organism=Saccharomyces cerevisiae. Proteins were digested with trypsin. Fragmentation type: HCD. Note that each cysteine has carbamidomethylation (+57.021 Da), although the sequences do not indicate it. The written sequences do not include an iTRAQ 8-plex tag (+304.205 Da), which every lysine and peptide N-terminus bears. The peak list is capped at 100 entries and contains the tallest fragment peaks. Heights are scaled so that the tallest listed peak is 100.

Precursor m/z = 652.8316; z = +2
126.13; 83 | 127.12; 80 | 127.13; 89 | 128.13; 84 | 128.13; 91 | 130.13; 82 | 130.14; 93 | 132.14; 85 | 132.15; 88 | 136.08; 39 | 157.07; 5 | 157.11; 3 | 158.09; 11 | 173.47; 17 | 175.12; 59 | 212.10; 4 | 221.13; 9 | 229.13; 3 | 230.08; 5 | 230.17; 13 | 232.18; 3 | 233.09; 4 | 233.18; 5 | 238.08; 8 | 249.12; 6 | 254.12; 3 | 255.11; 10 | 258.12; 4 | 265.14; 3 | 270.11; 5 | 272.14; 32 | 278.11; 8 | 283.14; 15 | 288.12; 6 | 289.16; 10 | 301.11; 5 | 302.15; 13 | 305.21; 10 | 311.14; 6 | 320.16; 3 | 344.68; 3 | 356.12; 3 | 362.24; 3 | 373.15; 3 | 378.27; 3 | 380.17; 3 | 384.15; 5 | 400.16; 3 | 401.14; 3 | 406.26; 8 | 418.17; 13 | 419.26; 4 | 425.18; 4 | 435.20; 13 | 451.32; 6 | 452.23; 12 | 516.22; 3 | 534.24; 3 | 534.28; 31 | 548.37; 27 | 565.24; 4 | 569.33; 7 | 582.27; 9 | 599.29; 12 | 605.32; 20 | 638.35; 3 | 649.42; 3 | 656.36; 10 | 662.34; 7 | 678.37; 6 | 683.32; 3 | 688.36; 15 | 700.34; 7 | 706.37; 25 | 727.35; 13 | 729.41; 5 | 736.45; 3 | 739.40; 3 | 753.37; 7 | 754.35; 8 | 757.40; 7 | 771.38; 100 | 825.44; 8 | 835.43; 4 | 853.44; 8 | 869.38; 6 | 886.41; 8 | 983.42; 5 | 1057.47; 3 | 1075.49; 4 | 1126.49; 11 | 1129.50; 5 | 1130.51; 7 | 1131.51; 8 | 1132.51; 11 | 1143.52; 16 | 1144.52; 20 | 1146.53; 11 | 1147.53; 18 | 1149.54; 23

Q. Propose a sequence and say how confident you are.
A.
  NDATFYNR - near certain, 99%

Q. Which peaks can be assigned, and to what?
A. y6 771.38, y1 175.12, immonium Y 136.08, y2-NH3 272.14, b2 534.28, b4 706.37, b3 605.32, b4-H2O 688.36, y3-NH3 435.20, internal ATF-H2O 302.15, y4 599.29, y3 452.23, y1-NH3 158.09, intact tag 305.21, y2 289.16, y4-NH3 582.27, y6-NH3 754.35, y7 886.41, b5 853.44, a5 825.44, y5 700.34, y6-H2O 753.37, a4 678.37, internal DAT 288.12, y7-NH3 869.38, internal DAT-H2O 270.11, b1 419.26, internal FYN 425.18, b5-H2O 835.43, internal ATF 320.16, y5-NH3 683.32, y1-H2O 157.11

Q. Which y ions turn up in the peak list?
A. y1, y2, y3, y4, y5, y6 and y7.

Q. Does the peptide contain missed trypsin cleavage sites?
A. Zero.

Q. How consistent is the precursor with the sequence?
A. theoretical_mz=652.8305; error=+1.7 ppm.

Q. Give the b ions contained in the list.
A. b1, b2, b3, b4 and b5.